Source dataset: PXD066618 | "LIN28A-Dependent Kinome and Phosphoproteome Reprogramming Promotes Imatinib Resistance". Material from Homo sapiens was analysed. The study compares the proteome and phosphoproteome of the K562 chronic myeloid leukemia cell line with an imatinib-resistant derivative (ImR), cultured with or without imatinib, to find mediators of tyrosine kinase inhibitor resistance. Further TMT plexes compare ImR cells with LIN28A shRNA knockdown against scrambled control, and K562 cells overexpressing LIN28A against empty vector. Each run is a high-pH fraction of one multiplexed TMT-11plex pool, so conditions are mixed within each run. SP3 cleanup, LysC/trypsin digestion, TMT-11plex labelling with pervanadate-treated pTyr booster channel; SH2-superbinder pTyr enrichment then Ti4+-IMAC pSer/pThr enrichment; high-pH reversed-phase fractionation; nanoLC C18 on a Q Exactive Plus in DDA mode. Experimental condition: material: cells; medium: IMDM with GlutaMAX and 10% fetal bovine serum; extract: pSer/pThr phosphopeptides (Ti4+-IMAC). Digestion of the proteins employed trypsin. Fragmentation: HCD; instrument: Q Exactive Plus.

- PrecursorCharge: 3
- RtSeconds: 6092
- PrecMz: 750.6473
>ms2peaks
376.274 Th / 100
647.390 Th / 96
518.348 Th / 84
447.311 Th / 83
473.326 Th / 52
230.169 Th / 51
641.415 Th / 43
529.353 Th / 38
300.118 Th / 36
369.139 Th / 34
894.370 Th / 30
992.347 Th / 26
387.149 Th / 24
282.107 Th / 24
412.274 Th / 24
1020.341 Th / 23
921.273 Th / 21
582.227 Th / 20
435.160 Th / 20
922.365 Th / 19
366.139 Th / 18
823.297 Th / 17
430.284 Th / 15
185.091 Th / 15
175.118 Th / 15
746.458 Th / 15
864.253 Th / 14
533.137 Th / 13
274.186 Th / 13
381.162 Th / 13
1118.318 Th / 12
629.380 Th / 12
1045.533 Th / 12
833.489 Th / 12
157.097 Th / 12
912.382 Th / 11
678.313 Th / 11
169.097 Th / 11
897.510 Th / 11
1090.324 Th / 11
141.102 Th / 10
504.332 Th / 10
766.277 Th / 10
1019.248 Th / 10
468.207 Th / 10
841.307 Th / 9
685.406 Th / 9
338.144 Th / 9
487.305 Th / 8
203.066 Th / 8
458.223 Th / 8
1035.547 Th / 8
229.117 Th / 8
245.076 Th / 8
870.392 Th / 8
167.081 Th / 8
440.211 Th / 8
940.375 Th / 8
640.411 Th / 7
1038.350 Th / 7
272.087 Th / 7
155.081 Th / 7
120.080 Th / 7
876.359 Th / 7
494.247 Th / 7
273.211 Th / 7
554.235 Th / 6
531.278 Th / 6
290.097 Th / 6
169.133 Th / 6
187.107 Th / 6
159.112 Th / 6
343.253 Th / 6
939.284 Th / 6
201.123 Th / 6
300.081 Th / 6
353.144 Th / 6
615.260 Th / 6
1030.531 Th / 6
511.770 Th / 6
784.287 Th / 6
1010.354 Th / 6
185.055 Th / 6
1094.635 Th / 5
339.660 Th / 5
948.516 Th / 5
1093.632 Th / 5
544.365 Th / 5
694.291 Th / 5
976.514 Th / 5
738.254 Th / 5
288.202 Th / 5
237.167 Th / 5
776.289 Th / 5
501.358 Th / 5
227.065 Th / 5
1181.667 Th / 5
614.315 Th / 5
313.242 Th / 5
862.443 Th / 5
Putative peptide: [Acetyl]-ADHS[Phospho]FSDGVPS[Phospho]DSVEAAK[TMT6plex]
Reliability: 0.75
Could also be: [Acetyl]-ADHS[Phospho]FS[Phospho]DGVPSDSVEAAK[TMT6plex] - 0.25
Localization is not certain.
Protein: Nucleosome assembly protein 1-like 4 (NAP1L4, Q99733) | Organism: Homo sapiens
Interpreted peaks for the first candidate: {"immonium F": 120.080, "tag ion": 230.169, "a3": 338.144, "b3": 366.139, "y1": 376.274, "y2-NH3": 430.284, "b4-H3PO4": 435.160, "y2": 447.311, "y3": 518.348, "b4": 533.137, "b5-H3PO4": 582.227, "y4-H2O": 629.380, "y4": 647.390, "y5": 746.458, "b7-H3PO4": 784.287, "y6": 833.489, "b8-H3PO4": 841.307, "b7-H2O": 864.253, "b8-H2O": 921.273, "b8": 939.284, "b9-H3PO4": 940.375, "y7": 948.516, "a9": 1010.354, "b9-H2O": 1020.341, "b9": 1038.350}